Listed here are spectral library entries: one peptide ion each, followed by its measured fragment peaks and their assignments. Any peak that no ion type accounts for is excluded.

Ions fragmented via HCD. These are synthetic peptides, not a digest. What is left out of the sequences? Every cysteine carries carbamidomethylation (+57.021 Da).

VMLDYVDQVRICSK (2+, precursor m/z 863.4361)
- 203.121: 1.00 <a2>
- 1005.516: 0.94 <y8>
- 231.116: 0.90 <b2>
- 1104.582: 0.69 <y9>
- 1382.671: 0.60 <y11>
- 890.488: 0.55 <y7>
- 1267.646: 0.55 <y10>
- 748.381: 0.51 <y12²⁺>
- 1495.761: 0.44 <y12>
- 634.327: 0.38 <y10²⁺>
- 663.361: 0.35 <y5>
- 360.158: 0.28 <internal-MLD>
- 691.842: 0.23 <y11²⁺>
- 813.904: 0.22 <y13²⁺>
- 762.426: 0.21 <y6>
- 459.229: 0.21 <b4>
- 394.176: 0.19 <y3>
- 234.146: 0.15 <y2>
- 136.076: 0.15 <Imm-Y>
- 392.182: 0.13 <internal-LDY>
- 378.167: 0.13 <internal-DYV>
- 217.138: 0.11 <internal-ML-CO>
- 594.299: 0.10 <a5>
- 129.102: 0.10 <y1-H2O>
- 622.285: 0.10 <b5>
- 507.264: 0.09 <y4>
- 988.491: 0.09 <y8-NH3>
- 344.200: 0.08 <b3>
- 147.113: 0.08 <y1>
- 552.799: 0.08 <y9²⁺>
- 491.250: 0.08 <internal-LDYV>
- 523.224: 0.08 <internal-MLDY>
- 279.098: 0.07 <internal-DY>
- 873.468: 0.07 <y7-NH3>
- 229.118: 0.07 <internal-LD>
- 854.433: 0.07 <prec-H2O²⁺>
- 235.144: 0.06 <internal-YV-CO>
- 245.133: 0.06 <internal-ML>
- 104.053: 0.05 <Imm-M>
- 251.104: 0.05 <internal-DY-CO>
- 263.139: 0.04 <internal-YV>
- 1086.567: 0.04 <y9-H2O>
- 1250.636: 0.04 <y10-NH3>
- 1087.551: 0.04 <y9-NH3>
- 503.263: 0.04 <y8²⁺>
Match probability: 0.99

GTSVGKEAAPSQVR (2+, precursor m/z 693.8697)
- 857.449: 1.00 <y8>
- 1042.569: 0.87 <y10>
- 728.406: 0.85 <y7>
- 586.331: 0.81 <y5>
- 228.098: 0.69 <b3-H2O>
- 657.369: 0.38 <y6>
- 186.124: 0.38 <internal-GK>
- 175.119: 0.29 <y1>
- 985.549: 0.15 <y9>
- 839.430: 0.15 <y8-H2O>
- 327.167: 0.14 <b4-H2O>
- 569.311: 0.11 <y5-NH3>
- 159.076: 0.10 <b2>
- 246.110: 0.10 <b3>
- 659.336: 0.10 <b7>
- 641.332: 0.09 <b7-H2O>
- 493.273: 0.08 <y9²⁺>
- 521.787: 0.08 <y10²⁺>
- 313.149: 0.08 <internal-PSQ>
- 801.414: 0.07 <b9>
- 1228.683: 0.07 <y12>
- 1141.622: 0.07 <y11>
- 412.218: 0.07 <internal-PSQV>
- 614.834: 0.07 <y12²⁺>
- 131.081: 0.06 <a2>
- 684.873: 0.06 <prec-H2O²⁺>
- 295.139: 0.06 <internal-PSQ-H2O>
- 141.065: 0.06 <b2-H2O>
- 384.190: 0.06 <b5-H2O>
- 315.166: 0.06 <internal-GKE>
Match probability: 0.99

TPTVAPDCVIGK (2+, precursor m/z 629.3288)
- 788.397: 1.00 <y7>
- 859.434: 0.87 <y8>
- 199.108: 0.38 <b2>
- 171.113: 0.31 <a2>
- 1059.550: 0.30 <y10>
- 958.502: 0.29 <y9>
- 578.805: 0.25 <y11²⁺>
- 204.134: 0.20 <y2>
- 282.144: 0.20 <b3-H2O>
- 381.216: 0.18 <b4-H2O>
- 300.155: 0.17 <b3>
- 472.186: 0.16 <internal-PDCV>
- 470.261: 0.15 <b5>
- 399.223: 0.15 <b4>
- 173.128: 0.14 <internal-TV-CO>
- 317.218: 0.13 <y3>
- 394.702: 0.13 <y7²⁺>
- 576.318: 0.12 <y5>
- 201.123: 0.12 <internal-TV>
- 585.270: 0.11 <internal-PDCVI>
- 452.254: 0.11 <b5-H2O>
- 369.213: 0.10 <internal-PTVA>
- 430.220: 0.10 <y8²⁺>
- 280.165: 0.09 <internal-PTV-H2O>
- 371.229: 0.09 <a4>
- 620.324: 0.09 <prec-H2O²⁺>
- 298.176: 0.08 <internal-PTV>
- 181.097: 0.08 <b2-H2O>
- 373.118: 0.07 <internal-PDC>
- 691.344: 0.06 <y6>
- 272.160: 0.05 <a3>
- 521.273: 0.05 <y10-H2O²⁺>
- 129.102: 0.05 <y1-H2O>
- 941.442: 0.04 <b9>
- 183.113: 0.04 <internal-TV-H2O>
- 642.290: 0.04 <internal-PDCVIG>
- 442.266: 0.04 <a5>
- 147.113: 0.04 <y1>
- 842.375: 0.03 <b8>
- 186.124: 0.03 <y2-H2O>
- 416.287: 0.03 <y4>
- 841.425: 0.03 <y8-H2O>
- 923.429: 0.02 <b9-H2O>
- 1041.543: 0.02 <y10-H2O>
- 770.383: 0.02 <y7-H2O>
- 130.086: 0.02 <y1-NH3>
Match probability: 0.99

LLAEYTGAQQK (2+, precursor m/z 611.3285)
- 995.477: 1.00 <y9>
- 199.180: 0.91 <a2>
- 227.175: 0.59 <b2>
- 795.400: 0.48 <y7>
- 632.339: 0.35 <y6>
- 924.437: 0.29 <y8>
- 531.289: 0.27 <y5>
- 298.212: 0.17 <b3>
- 201.087: 0.11 <internal-AE>
- 1108.557: 0.11 <y10>
- 147.113: 0.08 <y1>
- 136.075: 0.07 <Imm-Y>
- 906.430: 0.07 <y8-H2O>
- 386.204: 0.07 <y3-NH3>
- 978.453: 0.07 <y9-NH3>
- 173.092: 0.06 <internal-AE-CO>
- 185.128: 0.06 <internal-LA>
- 275.172: 0.06 <y2>
- 403.230: 0.06 <y3>
- 385.220: 0.06 <y3-H2O>
- 364.148: 0.06 <internal-AEY>
- 427.254: 0.05 <b4>
- 258.145: 0.05 <y2-NH3>
- 314.173: 0.05 <internal-LAE>
- 129.102: 0.05 <y1-H2O>
- 977.466: 0.05 <y9-H2O>
- 474.269: 0.05 <y4>
- 157.133: 0.04 <internal-LA-CO>
- 615.311: 0.03 <y6-NH3>
- 265.119: 0.03 <internal-YT>
- 778.372: 0.03 <y7-NH3>
Match probability: 0.99